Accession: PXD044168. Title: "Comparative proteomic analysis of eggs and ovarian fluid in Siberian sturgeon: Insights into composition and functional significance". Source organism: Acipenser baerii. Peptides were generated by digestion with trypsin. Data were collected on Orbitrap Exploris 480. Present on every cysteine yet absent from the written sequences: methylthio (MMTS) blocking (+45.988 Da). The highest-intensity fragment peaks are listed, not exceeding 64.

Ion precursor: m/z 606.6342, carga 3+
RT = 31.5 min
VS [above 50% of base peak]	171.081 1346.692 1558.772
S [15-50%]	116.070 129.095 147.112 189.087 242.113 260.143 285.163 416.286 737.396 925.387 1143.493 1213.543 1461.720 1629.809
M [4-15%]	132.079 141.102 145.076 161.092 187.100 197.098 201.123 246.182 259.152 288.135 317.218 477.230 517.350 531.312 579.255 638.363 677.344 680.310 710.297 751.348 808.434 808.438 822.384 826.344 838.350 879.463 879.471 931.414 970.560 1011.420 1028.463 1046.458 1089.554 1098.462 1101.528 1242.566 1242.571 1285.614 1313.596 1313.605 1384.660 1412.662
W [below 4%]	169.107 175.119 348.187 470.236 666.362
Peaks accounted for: y1 +K = 147.112 | y2 +V = 246.182 | y3 +A = 317.218 | y4 +V = 416.286 | y5 +N(deam) = 531.312 | y6 +C = 680.310 | y7 +A = 751.348 | y8 +A = 822.384 | y13 = 1346.692 | y14 +D = 1461.720 | y15 +P = 1558.772 | y16 +A = 1629.809 | b2 +ST = 189.087 | b3-H2O = 242.113 | a2 = 161.092 | internal PDTR = 470.236
Candidates, best first:
* STAPDTRPVAAACN(deam)VAVK: 0.99
Matched intensity: 40% | Cleavages seen: 12 of 17 | Protein: Vitellogenin-like (AOXY_G13922, A0AAD8G1Q3) | Protein positions: 597-614 | Order not shown by the fragments: S1-T2, T6-A10